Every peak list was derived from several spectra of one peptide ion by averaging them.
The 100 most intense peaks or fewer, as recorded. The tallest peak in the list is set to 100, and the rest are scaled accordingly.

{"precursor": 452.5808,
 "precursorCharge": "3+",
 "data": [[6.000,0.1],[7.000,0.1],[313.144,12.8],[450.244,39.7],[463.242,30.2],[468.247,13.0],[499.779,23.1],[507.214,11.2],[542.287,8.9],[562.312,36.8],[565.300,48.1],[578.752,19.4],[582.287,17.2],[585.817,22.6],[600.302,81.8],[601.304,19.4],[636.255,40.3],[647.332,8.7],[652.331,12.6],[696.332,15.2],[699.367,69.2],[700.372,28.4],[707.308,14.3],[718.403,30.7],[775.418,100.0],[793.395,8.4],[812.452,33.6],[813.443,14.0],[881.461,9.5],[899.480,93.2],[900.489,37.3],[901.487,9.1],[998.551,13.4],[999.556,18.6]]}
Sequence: ANATVSIVHSQTK [0.99]
Modifications: none
Theoretical neutral mass: 1354.7205 Da
Matched intensity: 58%
Backbone bonds with an ion: 7 of 12
Order taken from the database: A1-N2, A3-T4, S10-K13
Ion assignments:
450.24 y8²⁺
463.24 y4
499.78 y9²⁺
582.29 y5-H2O
585.82 y11²⁺
600.30 y5
601.30 y5 isotope
699.37 y6
700.37 y6 isotope
812.45 y7
813.44 y7 isotope
881.46 y8-H2O
899.48 y8
900.49 y8 isotope
901.49 y8 2nd isotope
998.55 y9

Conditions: This sample is of Zea mays origin. Tandem mass spectra were obtained by CID.